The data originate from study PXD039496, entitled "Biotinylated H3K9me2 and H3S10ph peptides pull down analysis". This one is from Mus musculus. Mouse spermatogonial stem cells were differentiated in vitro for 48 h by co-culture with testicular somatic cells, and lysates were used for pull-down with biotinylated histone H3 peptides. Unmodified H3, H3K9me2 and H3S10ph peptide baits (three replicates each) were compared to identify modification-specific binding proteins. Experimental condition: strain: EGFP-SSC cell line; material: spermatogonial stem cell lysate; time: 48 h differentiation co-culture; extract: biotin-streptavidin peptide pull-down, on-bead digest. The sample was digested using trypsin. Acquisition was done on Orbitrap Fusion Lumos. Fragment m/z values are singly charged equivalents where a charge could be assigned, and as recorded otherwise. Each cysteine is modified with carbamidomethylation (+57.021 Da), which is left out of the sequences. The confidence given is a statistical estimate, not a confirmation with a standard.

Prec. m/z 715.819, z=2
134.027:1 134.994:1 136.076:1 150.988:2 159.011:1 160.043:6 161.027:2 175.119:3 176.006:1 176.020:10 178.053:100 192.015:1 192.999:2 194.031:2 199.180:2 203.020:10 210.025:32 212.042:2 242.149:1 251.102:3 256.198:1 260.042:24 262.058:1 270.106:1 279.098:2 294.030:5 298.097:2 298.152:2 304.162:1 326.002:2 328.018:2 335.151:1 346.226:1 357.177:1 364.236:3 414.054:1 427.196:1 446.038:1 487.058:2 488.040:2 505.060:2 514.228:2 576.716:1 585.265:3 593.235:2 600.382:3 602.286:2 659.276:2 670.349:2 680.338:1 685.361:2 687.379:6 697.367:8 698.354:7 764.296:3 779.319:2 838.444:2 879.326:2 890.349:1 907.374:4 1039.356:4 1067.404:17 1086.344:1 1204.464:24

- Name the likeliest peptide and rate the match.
  LIHCQWCEER
Confidence in the match: 0.99
Competing matches: none close

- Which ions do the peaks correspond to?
  175.119 [y1]; 199.180 [a2]; 304.162 [y2]; 346.226 [b3-H2O]; 364.236 [b3]; 593.235 [y4]; 659.276 [y9^2+]; 779.319 [y5]; 890.349 [y6-NH3]; 907.374 [y6]; 1067.404 [y7]; 1204.464 [y8]

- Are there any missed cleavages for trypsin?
  No site was missed.